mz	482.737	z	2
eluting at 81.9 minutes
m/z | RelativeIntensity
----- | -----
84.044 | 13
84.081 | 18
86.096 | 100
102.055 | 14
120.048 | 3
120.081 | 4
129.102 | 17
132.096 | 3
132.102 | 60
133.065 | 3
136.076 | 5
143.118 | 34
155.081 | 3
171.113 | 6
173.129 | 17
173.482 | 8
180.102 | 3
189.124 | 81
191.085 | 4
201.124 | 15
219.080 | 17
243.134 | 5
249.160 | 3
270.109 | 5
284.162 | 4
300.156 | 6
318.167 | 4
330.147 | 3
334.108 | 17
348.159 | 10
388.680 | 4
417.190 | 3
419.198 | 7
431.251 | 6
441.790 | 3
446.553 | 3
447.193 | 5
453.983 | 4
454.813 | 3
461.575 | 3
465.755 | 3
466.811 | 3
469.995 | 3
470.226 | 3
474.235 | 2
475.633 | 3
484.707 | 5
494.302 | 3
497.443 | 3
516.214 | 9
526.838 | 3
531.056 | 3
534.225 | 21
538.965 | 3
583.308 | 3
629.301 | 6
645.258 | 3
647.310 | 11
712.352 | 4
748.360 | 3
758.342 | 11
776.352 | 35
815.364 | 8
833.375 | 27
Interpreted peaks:
132.102: y1+
189.124: y2+
318.167: y3+
431.251: y4+
201.124: b2+
348.159: b3+
419.198: b4+
534.225: b5+
647.310: b6+
776.352: b7+
833.375: b8+
171.113: y2-H2O+
300.156: y3-H2O+
284.162: b3-CH4SO+
330.147: b3-H2O+
470.226: b5-CH4SO+
516.214: b5-H2O+
583.308: b6-CH4SO+
629.301: b6-H2O+
712.352: b7-CH4SO+
758.342: b7-H2O+
815.364: b8-H2O+
173.129: a2+
748.360: a7+
191.085: internal-M[Oxidation]A-CO
219.080: internal-M[Oxidation]A
243.134: internal-LE
334.108: internal-M[Oxidation]AD
447.193: internal-LM[Oxidation]AD
84.044: imm. E-H2O
86.096: imm. L/I
102.055: imm. E
Best candidate: SLM[Oxidation]ADLEGL
Match confidence: 99%
Modifications: oxidation on M3 | Calculated monoisotopic mass: 963.4583 Da | Share of listed intensity explained: 76% | Cleavages seen: 7 of 8 | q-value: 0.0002 | Protein: AP-3 complex subunit beta-1 (AP3B1, O00203) | Position in protein: 841-849 | Organism: Homo sapiens | Neutral mass: 963.459 Da

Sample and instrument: Origin (species): Homo sapiens. Recorded for this sample: run type: fraction series; strain: SK-N-MC expressing HLA-A*02:01; material: cells; health: Ewing sarcoma; treatment: interferon gamma; dose: 100 IU/mL; time: 24 h; extract: HLA class I peptides (bb7.2 immunoprecipitation); fraction: 5. The peptides were analyzed without enzymatic digestion. Fragmentation: HCD; instrument: Orbitrap Fusion.